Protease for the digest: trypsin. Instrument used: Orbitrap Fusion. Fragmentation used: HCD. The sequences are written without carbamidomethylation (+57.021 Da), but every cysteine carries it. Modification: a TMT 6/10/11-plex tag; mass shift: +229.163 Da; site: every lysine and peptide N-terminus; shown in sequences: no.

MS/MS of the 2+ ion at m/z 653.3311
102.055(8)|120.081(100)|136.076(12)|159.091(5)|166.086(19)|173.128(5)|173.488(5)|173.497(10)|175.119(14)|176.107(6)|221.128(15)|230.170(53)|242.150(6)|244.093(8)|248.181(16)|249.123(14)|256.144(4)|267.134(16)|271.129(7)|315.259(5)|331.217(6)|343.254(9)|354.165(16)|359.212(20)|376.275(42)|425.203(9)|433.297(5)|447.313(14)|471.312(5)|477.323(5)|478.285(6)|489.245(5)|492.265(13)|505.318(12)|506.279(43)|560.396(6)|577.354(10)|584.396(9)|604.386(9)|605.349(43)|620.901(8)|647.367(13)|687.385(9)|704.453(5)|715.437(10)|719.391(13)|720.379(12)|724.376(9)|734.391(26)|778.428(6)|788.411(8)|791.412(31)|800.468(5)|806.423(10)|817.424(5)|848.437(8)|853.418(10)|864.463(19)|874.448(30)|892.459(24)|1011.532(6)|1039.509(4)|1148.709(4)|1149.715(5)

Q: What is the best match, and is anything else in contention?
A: EFVEGTFTF [secure, 99%]

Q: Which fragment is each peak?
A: 166.086 [y(1)]; 267.134 [y(2)]; 359.212 [b(1)]; 506.279 [b(2)]; 605.349 [b(3)]; 734.391 [b(4)]; 791.412 [b(5)]; 892.459 [b(6)]; 249.123 [y(2)-18]; 874.448 [b(6)-18]; 331.217 [a(1)]; 478.285 [a(2)]; 577.354 [a(3)]; 864.463 [a(6)]; 102.055 [imm(E)]; 120.081 [imm(F)]; 230.170 [cleaved tag]